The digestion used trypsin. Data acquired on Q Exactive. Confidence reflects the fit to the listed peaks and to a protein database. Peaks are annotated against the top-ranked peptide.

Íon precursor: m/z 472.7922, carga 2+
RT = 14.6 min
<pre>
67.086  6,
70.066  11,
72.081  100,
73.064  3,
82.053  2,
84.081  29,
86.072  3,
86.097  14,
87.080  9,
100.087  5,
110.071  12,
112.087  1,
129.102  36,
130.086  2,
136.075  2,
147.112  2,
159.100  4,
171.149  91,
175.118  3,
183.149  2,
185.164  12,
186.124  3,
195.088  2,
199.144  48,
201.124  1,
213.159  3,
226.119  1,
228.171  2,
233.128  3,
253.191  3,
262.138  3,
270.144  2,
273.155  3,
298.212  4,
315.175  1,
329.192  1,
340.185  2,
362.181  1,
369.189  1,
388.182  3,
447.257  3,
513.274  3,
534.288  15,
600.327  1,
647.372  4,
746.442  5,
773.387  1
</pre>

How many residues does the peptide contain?
A total of 9 residues.

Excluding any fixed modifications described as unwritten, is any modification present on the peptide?
No.

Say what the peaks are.
m/z 147.112: y1
m/z 262.138: y2
m/z 447.257: y4
m/z 534.288: y5
m/z 647.372: y6
m/z 746.442: y7
m/z 199.144: b2
m/z 298.212: b3
m/z 129.102: y1-H2O
m/z 130.086: y1-NH3
m/z 171.149: a2
m/z 185.164: int. VI-CO
m/z 186.124: int. GK
m/z 201.124: int. IS
m/z 213.159: int. VI
m/z 273.155: int. SGK
m/z 388.182: int. SGKD
m/z 72.081: imm. V
m/z 84.081: imm. K-NH3
m/z 86.097: imm. L/I

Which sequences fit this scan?
1. VVVISGKDK - secure

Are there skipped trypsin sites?
1, on the C-terminal side of K7.

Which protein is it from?
Large ribosomal subunit protein uL24 (rplX, A0A0B6AC65), residues 9 to 17.